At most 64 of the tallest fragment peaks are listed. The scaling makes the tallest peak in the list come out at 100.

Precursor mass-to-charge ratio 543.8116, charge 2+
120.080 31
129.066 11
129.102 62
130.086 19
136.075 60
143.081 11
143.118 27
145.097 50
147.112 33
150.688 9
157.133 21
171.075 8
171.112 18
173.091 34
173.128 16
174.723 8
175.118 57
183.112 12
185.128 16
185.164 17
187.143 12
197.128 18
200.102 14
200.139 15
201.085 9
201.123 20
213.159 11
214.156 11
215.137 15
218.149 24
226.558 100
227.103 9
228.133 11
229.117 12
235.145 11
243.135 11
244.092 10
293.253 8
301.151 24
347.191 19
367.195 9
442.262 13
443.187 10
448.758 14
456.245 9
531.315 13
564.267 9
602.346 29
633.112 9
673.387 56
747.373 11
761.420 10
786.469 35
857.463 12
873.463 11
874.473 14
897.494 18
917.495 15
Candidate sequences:
* TAQLAAALEAK (99%)
Precursor mass error: +0.5 ppm
Explained intensity: 40%
Bond coverage: 8 of 10
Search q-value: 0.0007
Order not fixed by the main ion series: T1-A2, A7-L8
Fragment annotation: y1-H2O+ at 129.102 | y1-NH3+ at 130.086 | a2+ at 145.097 | y1+ at 147.112 | b2+ at 173.091 | y2-H2O+ at 200.139 | y2-NH3+ at 201.123 | y2+ at 218.149 | b3+ at 301.151 | y3+ at 347.191 | y4-H2O+ at 442.262 | y9-H2O++ at 448.758 | y5+ at 531.315 | y6+ at 602.346 | y7+ at 673.387 | y8+ at 786.469 | y9-NH3+ at 897.494

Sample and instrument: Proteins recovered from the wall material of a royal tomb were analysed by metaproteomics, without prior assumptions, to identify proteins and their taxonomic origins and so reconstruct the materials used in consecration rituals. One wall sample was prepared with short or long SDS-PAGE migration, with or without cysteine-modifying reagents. Experimental condition: material: tomb wall material. Enzyme: trypsin. Peptides were fragmented with HCD and the spectra were recorded on Orbitrap Exploris 480.